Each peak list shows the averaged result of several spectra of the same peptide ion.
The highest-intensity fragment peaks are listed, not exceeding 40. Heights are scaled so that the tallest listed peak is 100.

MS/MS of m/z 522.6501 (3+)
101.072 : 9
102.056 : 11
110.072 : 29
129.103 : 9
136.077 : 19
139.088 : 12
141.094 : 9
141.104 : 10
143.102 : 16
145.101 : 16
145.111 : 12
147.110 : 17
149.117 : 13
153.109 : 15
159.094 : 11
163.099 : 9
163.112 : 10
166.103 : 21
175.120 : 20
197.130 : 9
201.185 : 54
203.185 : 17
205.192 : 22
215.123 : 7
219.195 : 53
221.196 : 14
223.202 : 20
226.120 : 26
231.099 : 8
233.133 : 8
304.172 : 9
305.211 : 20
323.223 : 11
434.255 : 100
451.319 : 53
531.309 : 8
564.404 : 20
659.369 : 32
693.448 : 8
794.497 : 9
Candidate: [+304.2054]-EPQLTELK[+304.2054] - secure
Formula: C56[13C]14H120N16[15N]2O21; Calculated mass: 1564.9286 Da; Bonds covered: 7 of 7; Protein match: tRNA-modifying protein YgfZ (ygfZ, P0ADE8); Species: Escherichia coli
Peak assignments: 434.255 b1, 451.319 y1, 659.369 b3, 564.404 y2, 305.211 cleaved tag, 102.056 imm(E), 101.072 imm(Q), 794.497 y4, 693.448 y3, 531.309 b2

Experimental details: The sample material stems from Escherichia coli. Fragmented by HCD.